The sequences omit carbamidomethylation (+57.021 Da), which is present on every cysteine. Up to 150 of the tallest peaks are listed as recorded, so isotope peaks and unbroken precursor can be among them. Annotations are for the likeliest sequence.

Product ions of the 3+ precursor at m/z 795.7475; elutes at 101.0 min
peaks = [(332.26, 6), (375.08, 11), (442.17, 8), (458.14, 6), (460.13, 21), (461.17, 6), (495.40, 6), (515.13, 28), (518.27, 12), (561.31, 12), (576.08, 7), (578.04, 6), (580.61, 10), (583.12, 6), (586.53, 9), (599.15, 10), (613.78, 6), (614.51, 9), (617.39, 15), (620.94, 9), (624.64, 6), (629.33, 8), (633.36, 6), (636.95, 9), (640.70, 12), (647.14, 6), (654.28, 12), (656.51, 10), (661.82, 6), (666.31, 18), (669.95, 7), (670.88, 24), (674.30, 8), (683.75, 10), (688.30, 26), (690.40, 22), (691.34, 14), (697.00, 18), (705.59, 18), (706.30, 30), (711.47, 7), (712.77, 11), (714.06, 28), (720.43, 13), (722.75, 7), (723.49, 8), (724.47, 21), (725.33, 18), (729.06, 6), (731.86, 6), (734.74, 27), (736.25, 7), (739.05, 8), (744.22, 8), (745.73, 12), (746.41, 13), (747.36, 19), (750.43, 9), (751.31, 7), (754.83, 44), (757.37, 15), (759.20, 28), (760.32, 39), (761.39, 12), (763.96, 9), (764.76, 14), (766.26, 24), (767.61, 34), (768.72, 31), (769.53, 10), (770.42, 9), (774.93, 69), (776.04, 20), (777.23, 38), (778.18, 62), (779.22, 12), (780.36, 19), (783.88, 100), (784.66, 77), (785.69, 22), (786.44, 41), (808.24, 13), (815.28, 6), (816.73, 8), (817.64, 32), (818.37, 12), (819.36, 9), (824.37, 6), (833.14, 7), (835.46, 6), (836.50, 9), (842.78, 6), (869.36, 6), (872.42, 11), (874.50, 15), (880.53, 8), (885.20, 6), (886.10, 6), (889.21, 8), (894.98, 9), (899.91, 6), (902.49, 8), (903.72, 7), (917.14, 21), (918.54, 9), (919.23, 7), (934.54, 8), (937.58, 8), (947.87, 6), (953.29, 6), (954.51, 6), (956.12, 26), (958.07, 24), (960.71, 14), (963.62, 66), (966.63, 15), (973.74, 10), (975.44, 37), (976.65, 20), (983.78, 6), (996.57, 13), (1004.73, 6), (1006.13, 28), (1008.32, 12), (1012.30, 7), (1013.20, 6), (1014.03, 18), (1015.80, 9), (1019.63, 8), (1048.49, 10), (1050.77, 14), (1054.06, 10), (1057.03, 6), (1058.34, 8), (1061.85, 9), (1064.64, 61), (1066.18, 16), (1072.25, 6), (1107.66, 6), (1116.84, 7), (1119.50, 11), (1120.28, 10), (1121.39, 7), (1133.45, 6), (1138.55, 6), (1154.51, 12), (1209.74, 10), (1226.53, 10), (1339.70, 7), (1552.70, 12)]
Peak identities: y3 (375.08); y4 (561.31); y5 (690.40); y7 (918.54); y8 (975.44); y14²⁺ (786.44); y18²⁺ (963.62); y19²⁺ (1014.03); y20²⁺ (1064.64); b13 (1226.53); b14 (1339.70); b15²⁺ (706.30); b16²⁺ (734.74); b17²⁺ (783.88); b20²⁺ (1006.13); b5-H2O (442.17); b17-H2O²⁺ (774.93)
Possible identities:
  SGITTPSAVAELVIAGVEEWNNK (prob. 0.99)
Mods: none
Molecular formula: C105H169N27O36
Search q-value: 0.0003

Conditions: The proteins had been digested by trypsin. Fragmentation mode: CID. Fragments were measured at unit resolution, so match them within 0.5 m/z.